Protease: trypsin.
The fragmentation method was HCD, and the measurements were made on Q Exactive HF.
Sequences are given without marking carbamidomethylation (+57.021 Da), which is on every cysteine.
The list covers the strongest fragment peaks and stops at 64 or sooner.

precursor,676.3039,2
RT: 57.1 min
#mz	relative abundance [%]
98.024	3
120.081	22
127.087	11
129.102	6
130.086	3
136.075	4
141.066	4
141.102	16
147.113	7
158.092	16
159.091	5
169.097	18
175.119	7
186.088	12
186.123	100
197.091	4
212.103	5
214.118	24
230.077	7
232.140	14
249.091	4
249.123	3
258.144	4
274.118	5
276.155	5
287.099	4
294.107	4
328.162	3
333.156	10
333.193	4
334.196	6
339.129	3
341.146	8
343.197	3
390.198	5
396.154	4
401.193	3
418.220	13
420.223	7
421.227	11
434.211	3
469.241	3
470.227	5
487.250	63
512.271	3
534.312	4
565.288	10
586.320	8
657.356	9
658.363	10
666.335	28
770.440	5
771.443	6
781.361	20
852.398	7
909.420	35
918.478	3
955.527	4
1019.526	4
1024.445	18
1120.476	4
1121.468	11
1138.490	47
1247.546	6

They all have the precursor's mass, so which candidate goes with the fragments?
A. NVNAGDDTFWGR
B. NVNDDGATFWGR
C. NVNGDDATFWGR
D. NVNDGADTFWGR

NVNDGADTFWGR, candidate D.

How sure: high
Identified fragments:
175.119,y1
232.140,y2
418.220,y3
565.288,y4
666.335,y5
781.361,y6
852.398,y7
909.420,y8
1024.445,y9
1138.490,y10
214.118,b2
328.162,b3
1120.476,b10
158.092,y1-17
401.193,y3-17
1121.468,y10-17
197.091,b2-17
186.123,a2
230.077,internal-ND
249.123,internal-TF
287.099,internal-NDG
120.081,imm. F
159.091,imm. W
Probably mixed in: NAFTM[Oxidation]IAVPNEK (2+), giving y1 147.113, b2 186.088, y2 276.155, b3 333.156, y3 390.198, y4 487.250, y5 586.320, y6 657.356, y7 770.440